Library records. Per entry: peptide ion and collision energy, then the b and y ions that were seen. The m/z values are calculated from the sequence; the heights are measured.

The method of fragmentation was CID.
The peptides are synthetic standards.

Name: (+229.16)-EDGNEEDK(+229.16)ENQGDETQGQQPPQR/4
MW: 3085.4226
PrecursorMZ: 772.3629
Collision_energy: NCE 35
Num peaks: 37
249.145 6 y4²⁺
377.204 3 y6²⁺
400.230 4 y3
405.714 3 y7²⁺
469.744 4 y8²⁺
474.240 4 b2
497.283 100 y4
520.268 3 y9²⁺
531.261 1 b3
625.342 19 y5
645.304 1 b4
670.813 4 y12²⁺
688.341 9 b8²⁺
690.345 3 y16³⁺
728.688 75 y17³⁺
753.400 40 y6
809.883 15 b10²⁺
810.422 28 y7
814.716 3 y19³⁺
852.730 3 y20³⁺
873.913 24 b11²⁺
902.424 4 b12²⁺
903.389 3 b6
910.080 3 y22³⁺
938.480 7 y8
959.937 13 b13²⁺
1018.416 1 b7
1024.458 19 b14²⁺
1035.014 3 y16²⁺
1039.528 6 y9
1074.982 22 b15²⁺
1139.011 19 b16²⁺
1167.522 4 b17²⁺
1168.571 9 y10
1231.551 12 b18²⁺
1295.581 37 b19²⁺
1340.619 1 y12

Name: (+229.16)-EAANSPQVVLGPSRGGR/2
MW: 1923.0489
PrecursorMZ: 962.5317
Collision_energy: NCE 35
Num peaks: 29
289.162 2 y3
359.213 10 b1
430.250 9 b2
501.287 10 b3
611.854 7 y12²⁺
615.330 19 b4
629.348 2 y6
655.370 3 y13²⁺
686.369 7 y7
702.362 22 b5
712.392 2 y14²⁺
747.910 3 y15²⁺
783.429 100 y16²⁺
799.453 5 y8
818.454 5 b14²⁺
875.476 17 b16²⁺
898.522 7 y9
927.473 12 b7
997.590 2 y10
1026.542 16 b8
1125.649 22 y11
1222.702 12 y12
1238.694 19 b10
1295.716 7 b11
1309.734 5 y13
1423.776 3 y14
1565.851 3 y16
1635.902 7 b14
1749.944 9 b16

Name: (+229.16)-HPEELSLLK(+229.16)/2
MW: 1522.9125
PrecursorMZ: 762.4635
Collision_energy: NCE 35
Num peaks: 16
367.229 40 b1
376.276 13 y1
489.360 9 y2
579.353 2 y8²⁺
593.324 6 b3
602.444 6 y3
689.476 11 y4
722.367 11 b4
802.560 11 y5
835.451 6 b5
922.483 3 b6
931.603 10 y6
1035.567 4 b7
1060.645 3 y7
1148.651 7 b8
1157.698 100 y8

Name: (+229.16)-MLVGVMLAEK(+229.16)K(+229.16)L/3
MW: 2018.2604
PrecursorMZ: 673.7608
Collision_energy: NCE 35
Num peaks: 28
245.184 2 y2²⁺
361.211 11 b1
423.812 17 y3²⁺
474.295 16 b2
488.334 6 y4²⁺
489.360 23 y2
523.852 19 y5²⁺
573.363 25 b3
580.394 17 y6²⁺
630.385 81 b4
645.915 100 y7²⁺
695.449 4 y8²⁺
723.960 25 y9²⁺
729.453 11 b5
765.961 10 b10²⁺
773.494 25 y10²⁺
830.036 15 y11²⁺
846.618 20 y3
860.494 11 b6
944.590 3 b11²⁺
973.578 5 b7
975.660 6 y4
1044.615 6 b8
1046.697 8 y5
1159.781 4 y6
1173.657 4 b9
1290.822 3 y7
1389.890 1 y8

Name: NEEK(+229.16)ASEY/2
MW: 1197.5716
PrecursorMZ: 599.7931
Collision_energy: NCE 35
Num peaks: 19
182.081 4 y1
244.093 8 b2
311.124 9 y2
365.700 14 b4²⁺
373.135 5 b3
398.156 11 y3
401.219 8 b5²⁺
413.729 3 y5²⁺
444.735 9 b6²⁺
469.193 12 y4
478.250 11 y6²⁺
509.256 100 b7²⁺
542.772 9 y7²⁺
730.393 23 b4
801.430 32 b5
826.451 13 y5
888.462 32 b6
955.493 16 y6
1017.505 4 b7

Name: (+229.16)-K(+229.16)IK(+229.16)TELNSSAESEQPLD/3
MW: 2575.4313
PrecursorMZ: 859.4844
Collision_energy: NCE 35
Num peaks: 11
344.182 6 y3
644.434 1 b5²⁺
700.512 1 b2
757.997 2 b7²⁺
801.513 1 b8²⁺
845.029 1 b9²⁺
880.548 3 b10²⁺
945.069 9 b11²⁺
988.585 3 b12²⁺
1053.106 17 b13²⁺
1117.136 100 b14²⁺

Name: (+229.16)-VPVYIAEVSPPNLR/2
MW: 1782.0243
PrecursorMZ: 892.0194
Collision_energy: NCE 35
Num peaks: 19
329.239 24 b1
499.299 1 y4
525.360 4 b3
596.352 16 y5
683.383 13 y6
688.423 8 b4
727.904 1 y13²⁺
782.452 14 y7
801.507 7 b5
872.544 4 b6
911.495 6 y8
982.532 16 y9
1001.587 12 b7
1095.616 9 y10
1100.655 8 b8
1187.687 12 b9
1258.679 8 y11
1357.747 2 y12
1454.800 100 y13

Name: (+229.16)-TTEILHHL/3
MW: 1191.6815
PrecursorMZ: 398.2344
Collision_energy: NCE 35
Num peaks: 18
132.102 9 y1
203.614 3 y3²⁺
260.156 28 y4²⁺
269.161 29 y2
316.698 30 y5²⁺
331.218 4 b1
381.219 15 y6²⁺
406.220 34 y3
431.743 1 y7²⁺
432.266 18 b2
462.771 10 b6²⁺
519.304 69 y4
531.301 50 b7²⁺
561.308 100 b3
632.388 17 y5
674.392 41 b4
787.476 3 b5
924.535 4 b6

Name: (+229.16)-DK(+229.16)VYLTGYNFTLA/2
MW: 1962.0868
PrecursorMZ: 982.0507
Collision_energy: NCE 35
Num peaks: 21
345.197 8 b1
589.863 5 b6²⁺
618.374 8 b7²⁺
699.905 15 b8²⁺
702.455 3 b2
756.927 65 b9²⁺
801.523 10 b3
809.956 2 y12²⁺
830.461 49 b10²⁺
880.985 100 b11²⁺
886.430 4 y8
937.527 32 b12²⁺
964.587 25 b4
1077.671 12 b5
1162.578 2 y10
1178.719 8 b6
1235.740 4 b7
1398.803 10 b8
1512.846 4 b9
1618.904 5 y12
1659.915 2 b10

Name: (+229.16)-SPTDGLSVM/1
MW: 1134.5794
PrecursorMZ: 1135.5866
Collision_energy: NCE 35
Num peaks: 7
515.303 3 b3
630.330 100 b4
687.351 8 b5
800.435 20 b6
819.392 12 y8
887.467 24 b7
986.536 36 b8

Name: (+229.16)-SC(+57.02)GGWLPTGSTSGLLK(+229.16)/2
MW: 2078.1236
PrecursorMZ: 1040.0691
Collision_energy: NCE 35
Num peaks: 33
376.276 13 y1
477.233 3 b2
489.360 8 y2
496.303 2 y8²⁺
534.254 3 b3
546.827 2 y9²⁺
591.276 8 b4
595.353 1 y10²⁺
602.444 2 y3
659.465 3 y4
744.935 3 y12²⁺
746.497 10 y5
773.446 2 y13²⁺
777.355 51 b5
847.545 5 y6
890.439 87 b6
934.577 11 y7
987.492 5 b7
991.599 19 y8
1088.540 9 b8
1092.646 3 y9
1145.561 4 b9
1189.699 100 y10
1232.593 3 b10
1302.783 19 y11
1333.641 4 b11
1420.673 2 b12
1488.862 5 y12
1545.884 4 y13
1590.778 10 b14
1602.905 4 y14
1703.862 12 b15
1762.936 1 y15